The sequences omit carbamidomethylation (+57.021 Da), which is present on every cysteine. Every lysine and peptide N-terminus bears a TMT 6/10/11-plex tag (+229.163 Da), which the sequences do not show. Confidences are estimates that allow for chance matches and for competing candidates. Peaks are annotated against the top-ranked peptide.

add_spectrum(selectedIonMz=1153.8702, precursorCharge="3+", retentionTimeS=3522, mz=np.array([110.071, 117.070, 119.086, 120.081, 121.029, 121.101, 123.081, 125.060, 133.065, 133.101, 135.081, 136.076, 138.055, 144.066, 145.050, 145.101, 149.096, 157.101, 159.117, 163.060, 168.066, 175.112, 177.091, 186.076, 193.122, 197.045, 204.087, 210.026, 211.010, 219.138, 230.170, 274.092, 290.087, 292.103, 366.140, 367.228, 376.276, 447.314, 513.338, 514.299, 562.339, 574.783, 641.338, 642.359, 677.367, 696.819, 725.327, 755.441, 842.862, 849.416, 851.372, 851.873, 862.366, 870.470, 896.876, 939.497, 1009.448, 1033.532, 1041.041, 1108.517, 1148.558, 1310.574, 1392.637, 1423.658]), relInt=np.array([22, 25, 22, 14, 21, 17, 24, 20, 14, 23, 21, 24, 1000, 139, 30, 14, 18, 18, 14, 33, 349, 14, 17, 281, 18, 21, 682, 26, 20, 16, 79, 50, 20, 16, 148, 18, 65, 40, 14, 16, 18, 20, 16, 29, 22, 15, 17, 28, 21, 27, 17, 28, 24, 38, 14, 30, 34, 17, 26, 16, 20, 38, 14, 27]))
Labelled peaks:
* 376.276 = y(1)
* 447.314 = y(2)
* 562.339 = y(3)
* 677.367 = y(4)
* 849.416 = y(6)
* 1009.448 = y(7)
* 1108.517 = y(8)
* 1310.574 = y(10)
* 1423.658 = y(11)
* 367.228 = b(1)
* 514.299 = b(2)
* 642.359 = b(3)
* 755.441 = b(4)
* 870.470 = b(5)
* 1033.532 = b(6)
* 1148.558 = b(7)
* 574.783 = b(7) 2+
* 1392.637 = b(9)
* 696.819 = b(9) 2+
* 725.327 = b(10) 2+
* 862.366 = b(12) 2+
* 896.876 = b(13)-H2O 2+
* 110.071 = imm. H
* 120.081 = imm. F
* 136.076 = imm. Y
* 230.170 = intact tag
Best candidate: HFQIDYDEDGNCSLIISDVCGDDDAK
Match confidence: confident, 99%
Close rivals: none close
PTMs: only the fixed ones | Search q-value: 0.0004 | Source protein: Myosin light chain kinase, smooth muscle (Mylk, Q6PDN3) | Position in protein: 1876-1901 | Measured neutral mass: 3458.589 Da | Stretches of unproven order: E8-D9, N11-C12, S13-I15, S17-D18, G21-D22

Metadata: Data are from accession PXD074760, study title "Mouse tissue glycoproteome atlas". Species sampled: Mus musculus. The sample: strain: C57BL/6N; material: small intestine; extract: glycopeptide enriched (ZIC-HILIC); sex: 5 male and 5 female mice plus pooled reference in one TMT set. The proteins were cleaved with trypsin. Acquired on Orbitrap Exploris 240 with HCD.